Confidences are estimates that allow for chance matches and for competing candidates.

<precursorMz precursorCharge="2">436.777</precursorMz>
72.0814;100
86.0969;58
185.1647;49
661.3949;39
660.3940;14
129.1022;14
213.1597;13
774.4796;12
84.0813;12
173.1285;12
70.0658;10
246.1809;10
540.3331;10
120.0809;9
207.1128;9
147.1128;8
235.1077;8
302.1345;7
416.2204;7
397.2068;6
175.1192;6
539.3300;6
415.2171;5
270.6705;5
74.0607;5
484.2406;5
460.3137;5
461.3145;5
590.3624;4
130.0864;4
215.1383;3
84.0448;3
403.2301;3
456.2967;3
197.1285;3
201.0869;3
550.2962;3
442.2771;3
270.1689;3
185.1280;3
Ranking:
1. VLAETLVK | fairly confident, 90%
Modifications: none
Formula: C40H73N9O12
Calculated mass: 871.5379 Da
Intensity explained: 66%
Bond coverage: 4 of 7
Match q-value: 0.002
Peak identities: V immonium = 72.08, L/I immonium = 86.10, a2 = 185.16, y6 = 660.39, y1-18 = 129.10, b2 = 213.16, K-17 immonium = 84.08, y2 = 246.18, y1 = 147.11, internal AET = 302.13, internal LAET = 415.22, T immonium = 74.06, y4 = 460.31, y1-17 = 130.09, internal TL = 215.14, E-18 immonium = 84.04, internal TL-18 = 197.13, internal AE = 201.09, internal LA = 185.13

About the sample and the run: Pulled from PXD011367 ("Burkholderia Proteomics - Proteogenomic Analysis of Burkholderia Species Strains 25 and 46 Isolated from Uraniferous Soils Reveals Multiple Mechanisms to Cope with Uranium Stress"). The material is from Burkholderia sp. H5.7(2011). Sample conditions: strain: SRS-46; genome: SAMN08567954; material: cells; treatment: uranyl nitrate; dose: 1000 µM uranium; time: 1 day; medium: 4 M medium with 0.04% yeast extract. The sample was digested using trypsin. Instrument of acquisition: Q Exactive.